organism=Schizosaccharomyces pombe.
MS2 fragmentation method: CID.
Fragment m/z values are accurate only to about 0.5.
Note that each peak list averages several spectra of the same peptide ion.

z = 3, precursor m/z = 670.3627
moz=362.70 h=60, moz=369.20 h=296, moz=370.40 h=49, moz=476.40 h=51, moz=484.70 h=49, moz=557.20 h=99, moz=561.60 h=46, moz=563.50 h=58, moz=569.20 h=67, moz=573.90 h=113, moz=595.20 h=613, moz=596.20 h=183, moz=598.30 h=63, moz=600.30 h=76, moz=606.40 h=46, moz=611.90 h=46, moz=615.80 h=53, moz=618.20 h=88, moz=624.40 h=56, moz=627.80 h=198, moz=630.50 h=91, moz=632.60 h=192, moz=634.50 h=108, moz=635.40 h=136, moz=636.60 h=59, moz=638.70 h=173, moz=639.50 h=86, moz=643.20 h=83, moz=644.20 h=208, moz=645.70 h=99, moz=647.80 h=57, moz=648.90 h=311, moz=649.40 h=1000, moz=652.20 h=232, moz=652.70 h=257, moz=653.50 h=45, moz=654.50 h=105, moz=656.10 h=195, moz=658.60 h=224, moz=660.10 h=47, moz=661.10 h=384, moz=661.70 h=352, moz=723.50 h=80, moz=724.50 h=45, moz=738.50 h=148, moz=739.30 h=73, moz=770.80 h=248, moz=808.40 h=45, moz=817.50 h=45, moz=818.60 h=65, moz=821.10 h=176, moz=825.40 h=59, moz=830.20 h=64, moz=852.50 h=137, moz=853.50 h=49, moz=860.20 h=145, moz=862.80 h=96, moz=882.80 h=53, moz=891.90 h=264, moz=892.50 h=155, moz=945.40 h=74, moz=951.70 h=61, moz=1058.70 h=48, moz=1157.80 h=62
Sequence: IIDKM[Oxidation]EAAGLVEKPEPPR
ID confidence: near certain, 99%
Modifications: oxidation on M5; Molecular formula: C88H149N23O28S; Calculated mass: 2008.0663 Da; Matched intensity: 34%; Cleavages seen: 11 of 17; Order not fixed by the main ion series: D3-K4, M5-E6, P14-E15, P16-R18
Annotated peaks:
y3+	369.20
y3+ isotope	370.40
y8++	476.40
y10++	561.60
y5+	595.20
y5+ isotope	596.20
b5-NH3+	600.30
y12++	632.60
b12++	644.20
y6+	723.50
y6+ isotope	724.50
y14++	770.80
b7+	817.50
b15++	821.10
y7+	852.50
y7+ isotope	853.50
y16++	891.90
b9+	945.40
y8+	951.70
b10+	1058.70
b11+	1157.80